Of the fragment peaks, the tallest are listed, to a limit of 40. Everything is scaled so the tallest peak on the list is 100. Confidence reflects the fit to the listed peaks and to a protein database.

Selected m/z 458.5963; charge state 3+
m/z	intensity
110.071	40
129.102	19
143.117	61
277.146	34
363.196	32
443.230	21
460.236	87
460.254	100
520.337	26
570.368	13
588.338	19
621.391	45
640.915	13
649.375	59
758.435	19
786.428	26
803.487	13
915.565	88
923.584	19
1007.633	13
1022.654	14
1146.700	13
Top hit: RHLLEHKPSTR (99%)
PTMs: none | Chemical formula: C59H100N22O16 | Calculated monoisotopic mass: 1372.7688 Da | Precursor mass error: -1.2 ppm | Matched intensity: 44% | Backbone bonds with an ion: 5 of 10 | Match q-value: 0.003 | Protein: Large ribosomal subunit protein bL35 (rpmI, P9WH91) | Protein positions: 30-40 | Residues whose order the peaks leave open: R1-L4, S9-R11
Interpreted peaks:
mz,ion
363.196,y3 +STR
460.254,y4 +P
588.338,y5 +K
520.337,b4
649.375,b5 +E
786.428,b6 +H
443.230,y4-NH3
758.435,a6
110.071,Imm-H

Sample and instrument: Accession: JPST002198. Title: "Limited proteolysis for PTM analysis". Digestion was done with trypsin. Instrument for these spectra: TripleTOF 5600.